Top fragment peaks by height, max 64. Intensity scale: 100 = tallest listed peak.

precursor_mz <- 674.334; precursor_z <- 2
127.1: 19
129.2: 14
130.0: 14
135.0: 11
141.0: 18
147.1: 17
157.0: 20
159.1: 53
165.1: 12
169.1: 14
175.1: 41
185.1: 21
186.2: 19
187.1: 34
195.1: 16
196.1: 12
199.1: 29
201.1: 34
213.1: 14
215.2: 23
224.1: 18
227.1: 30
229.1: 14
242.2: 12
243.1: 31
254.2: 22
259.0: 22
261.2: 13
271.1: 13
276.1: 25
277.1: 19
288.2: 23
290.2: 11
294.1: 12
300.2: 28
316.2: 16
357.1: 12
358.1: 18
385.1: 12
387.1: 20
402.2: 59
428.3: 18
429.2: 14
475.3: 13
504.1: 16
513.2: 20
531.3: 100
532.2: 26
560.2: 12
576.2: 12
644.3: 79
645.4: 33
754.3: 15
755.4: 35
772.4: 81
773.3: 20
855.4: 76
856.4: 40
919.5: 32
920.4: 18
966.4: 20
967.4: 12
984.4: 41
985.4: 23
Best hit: ADLEM(ox)QIENLR (prob. 99%)
Chemical formula: C55H94N16O21S; Matched intensity: 43%; Organism: Mus musculus; Residues the ladder does not order: A1-D2
Peak identities:
  157.0 y1-H2O
  159.1 a2
  169.1 b2-H2O
  175.1 y1
  187.1 b2
  271.1 y2-NH3
  288.2 y2
  300.2 b3
  402.2 y3
  429.2 b4
  531.3 y4
  532.2 y4 13C
  576.2 b5
  644.3 y5
  645.4 y5 13C
  772.4 y6
  773.3 y6 13C
  919.5 y7
  920.4 y7 13C

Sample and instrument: Material from Mus musculus was analysed. The instrument was Orbitrap Fusion Lumos. MS2 resolution: low (0.5 m/z tolerance).